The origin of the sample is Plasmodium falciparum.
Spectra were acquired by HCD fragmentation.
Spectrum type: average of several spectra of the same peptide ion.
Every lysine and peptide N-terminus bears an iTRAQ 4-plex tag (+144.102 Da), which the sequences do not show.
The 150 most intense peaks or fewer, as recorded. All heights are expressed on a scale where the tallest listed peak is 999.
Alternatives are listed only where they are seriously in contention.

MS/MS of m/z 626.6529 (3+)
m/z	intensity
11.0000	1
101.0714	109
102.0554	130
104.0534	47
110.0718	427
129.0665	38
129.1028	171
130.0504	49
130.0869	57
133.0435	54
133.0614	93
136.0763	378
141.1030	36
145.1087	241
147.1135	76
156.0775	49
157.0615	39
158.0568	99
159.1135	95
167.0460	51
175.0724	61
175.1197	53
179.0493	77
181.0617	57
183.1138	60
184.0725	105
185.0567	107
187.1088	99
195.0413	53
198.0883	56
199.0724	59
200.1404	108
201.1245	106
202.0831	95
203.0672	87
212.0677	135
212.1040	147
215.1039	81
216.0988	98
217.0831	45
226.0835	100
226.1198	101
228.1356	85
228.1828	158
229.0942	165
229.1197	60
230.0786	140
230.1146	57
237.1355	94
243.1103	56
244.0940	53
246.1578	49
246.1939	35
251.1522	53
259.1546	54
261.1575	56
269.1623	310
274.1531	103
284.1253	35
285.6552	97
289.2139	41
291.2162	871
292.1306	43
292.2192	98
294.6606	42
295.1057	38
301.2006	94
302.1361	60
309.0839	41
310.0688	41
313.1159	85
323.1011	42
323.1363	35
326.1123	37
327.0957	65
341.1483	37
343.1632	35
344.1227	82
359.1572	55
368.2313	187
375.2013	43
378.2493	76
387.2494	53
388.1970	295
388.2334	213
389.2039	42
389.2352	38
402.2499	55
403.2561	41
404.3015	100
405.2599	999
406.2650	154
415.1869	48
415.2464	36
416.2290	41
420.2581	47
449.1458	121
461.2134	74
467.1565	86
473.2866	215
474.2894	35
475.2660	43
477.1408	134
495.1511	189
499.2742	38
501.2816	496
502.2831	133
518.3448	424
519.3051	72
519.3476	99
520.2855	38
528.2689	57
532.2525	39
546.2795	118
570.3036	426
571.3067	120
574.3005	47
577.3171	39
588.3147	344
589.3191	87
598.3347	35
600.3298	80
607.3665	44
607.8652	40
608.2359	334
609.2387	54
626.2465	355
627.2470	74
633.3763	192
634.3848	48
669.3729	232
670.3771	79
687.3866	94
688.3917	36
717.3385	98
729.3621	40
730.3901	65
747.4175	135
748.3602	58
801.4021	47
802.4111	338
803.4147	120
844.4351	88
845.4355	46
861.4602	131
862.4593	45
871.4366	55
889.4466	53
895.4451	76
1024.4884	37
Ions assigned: 291.2162 y1, 405.2599 y2, 518.3448 y3, 633.3763 y4, 747.4175 y5, 861.4602 y6, 274.1531 b1, 388.1970 b2, 501.2816 b3, 588.3147 b4, 687.3866 b5, 802.4111 b6, 889.4466 b7, 387.2494 y2-H2O, 388.2334 y2-NH3, 730.3901 y5-NH3, 844.4351 y6-NH3, 570.3036 b4-H2O, 669.3729 b5-H2O, 871.4366 b7-H2O, 246.1578 a1, 473.2866 a3, 159.1135 int. SV-CO, 175.0724 int. DS-CO, 183.1138 int. IS-H2O, 185.0567 int. DS-H2O, 187.1088 int. SV, 198.0883 int. SQ-H2O, 200.1404 int. NI-CO, 201.1245 int. IS, 202.0831 int. ND-CO, 203.0672 int. DS, 215.1039 int. VD, 216.0988 int. SQ, 228.1356 int. NI, 229.0942 int. NN, 229.1197 int. DI, 230.0786 int. ND, 243.1103 int. QN, 284.1253 int. SVD-H2O, 302.1361 int. SVD, 343.1632 int. NDI, 344.1227 int. NND, 101.0714 imm Q, 102.0554 imm E, 145.1087 cleaved tag, 292.2192 y1 iso1, 389.2039 b2 iso1, 389.2352 y2-NH3 iso1, 406.2650 y2 iso1, 474.2894 a3 iso1, 502.2831 b3 iso1, 519.3476 y3 iso1, 571.3067 b4-H2O iso1, 589.3191 b4 iso1, 634.3848 y4 iso1, 670.3771 b5-H2O iso1, 688.3917 b5 iso1, 803.4147 b6 iso1, 845.4355 y6-NH3 iso1, 862.4593 y6 iso1
Proposed sequence: ENISVDSQNNDINK
Confidence: very high
Alternative assignments: nothing close
Modified residues: only the fixed ones; Chemical formula: C71[13C]6H128N22[15N]2O30; Theoretical neutral mass: 1876.9370 Da; Intensity explained: 56%; Backbone bonds with an ion: 13 of 13